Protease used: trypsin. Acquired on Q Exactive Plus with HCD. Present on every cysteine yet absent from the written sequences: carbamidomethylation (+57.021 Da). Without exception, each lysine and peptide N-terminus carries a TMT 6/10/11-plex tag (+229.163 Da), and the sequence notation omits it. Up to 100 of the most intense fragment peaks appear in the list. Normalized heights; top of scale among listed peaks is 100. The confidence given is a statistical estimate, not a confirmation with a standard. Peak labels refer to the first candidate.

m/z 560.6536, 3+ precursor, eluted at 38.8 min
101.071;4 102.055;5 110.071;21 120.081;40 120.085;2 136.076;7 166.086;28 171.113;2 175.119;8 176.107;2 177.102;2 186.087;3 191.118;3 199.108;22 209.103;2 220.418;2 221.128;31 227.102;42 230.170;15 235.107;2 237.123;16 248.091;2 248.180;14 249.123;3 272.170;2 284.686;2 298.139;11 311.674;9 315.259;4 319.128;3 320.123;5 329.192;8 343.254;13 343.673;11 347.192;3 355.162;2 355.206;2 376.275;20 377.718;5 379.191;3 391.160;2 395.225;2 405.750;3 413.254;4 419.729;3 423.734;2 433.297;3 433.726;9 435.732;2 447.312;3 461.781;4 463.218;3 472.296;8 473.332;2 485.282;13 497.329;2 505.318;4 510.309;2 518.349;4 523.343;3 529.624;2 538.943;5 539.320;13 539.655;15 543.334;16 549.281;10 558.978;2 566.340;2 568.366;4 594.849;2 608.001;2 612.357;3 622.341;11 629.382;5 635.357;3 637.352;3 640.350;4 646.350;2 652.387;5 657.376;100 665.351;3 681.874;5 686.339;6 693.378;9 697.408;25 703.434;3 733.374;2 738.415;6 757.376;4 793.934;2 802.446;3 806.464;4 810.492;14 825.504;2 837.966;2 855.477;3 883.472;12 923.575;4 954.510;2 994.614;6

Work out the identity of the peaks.
697.408: b5
110.071: immonium H
230.170: intact tag
539.655: p-CH4SO³⁺ 13C
810.492: b6
343.254: b1
485.282: y5-CH4SO
539.320: p-CH4SO³⁺
343.673: y6²⁺
622.341: y6-CH4SO
549.281: y5
693.378: y7-CH4SO
311.674: y6-CH4SO²⁺
329.192: y3-CH4SO
175.119: y1
686.339: y6
994.614: b8
102.055: immonium E
757.376: y7
923.575: b7
568.366: b4
806.464: y8-CH4SO
315.259: a1
379.191: y7²⁺
347.192: y7-CH4SO²⁺
594.849: b10²⁺
497.329: b3
566.340: b9²⁺
435.732: y8²⁺

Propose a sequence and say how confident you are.
LPGAEILAHGVAM[Oxidation]R
Confidence: 99%
Other possibilities: none